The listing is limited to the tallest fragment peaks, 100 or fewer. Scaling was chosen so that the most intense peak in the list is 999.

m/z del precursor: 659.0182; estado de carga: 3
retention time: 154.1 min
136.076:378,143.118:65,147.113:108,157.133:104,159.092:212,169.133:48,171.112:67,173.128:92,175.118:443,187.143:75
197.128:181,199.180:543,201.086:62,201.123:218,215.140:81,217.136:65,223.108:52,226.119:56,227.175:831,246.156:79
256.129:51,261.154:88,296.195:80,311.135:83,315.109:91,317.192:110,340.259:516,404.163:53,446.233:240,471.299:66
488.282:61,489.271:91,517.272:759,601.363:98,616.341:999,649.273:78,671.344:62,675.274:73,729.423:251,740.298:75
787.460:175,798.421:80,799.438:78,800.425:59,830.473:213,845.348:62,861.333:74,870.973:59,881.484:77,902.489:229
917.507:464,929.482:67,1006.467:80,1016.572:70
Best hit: IILMPGC[Carbamidomethyl]SSVSTLVAEAAR
Match probability: 0.99
PTMs: carbamidomethylation on C7
Chemical formula: C84H147N23O27S2
Calculated mass: 1974.0278 Da
Mass error: +2.5 ppm
Intensity explained: 66%
Bond coverage: 13 of 18
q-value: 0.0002
Source protein: Gamma-aminobutyric acid type B receptor subunit 1 (Gabbr1, Q9WV18)
Position in protein: 239-257
Organism: Mus musculus
Measured neutral mass: 1974.033 Da
Order taken from the database: P5-S9
Explained peaks: internal-VA-CO (143.118) | internal-VA (171.112) | y_1 (175.118) | internal-TL-CO (187.143) | internal-TL-H2O (197.128) | a_2 (199.180) | internal-AE (201.086) | internal-TL (215.140) | b_2 (227.175) | y_2 (246.156) | internal-PGC[Carbamidomethyl] (315.109) | y_3 (317.192) | b_3 (340.259) | y_4 (446.233) | b_4 (471.299) | y_5 (517.272) | y_6 (616.341) | y_7 (729.423) | y_8 (830.473) | y_9 (917.507) | y_10 (1016.572)

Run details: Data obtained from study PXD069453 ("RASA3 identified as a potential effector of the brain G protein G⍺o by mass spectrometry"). The sample was taken from Mus musculus. Sample details: material: whole brain lysate immunoprecipitate; treatment: anti-Gαo IP, GDP; dose: 100 µM nucleotide; extract: gel plug in-gel tryptic digest. Cleavage enzyme: trypsin. Measurements were performed with Q Exactive Plus as the instrument.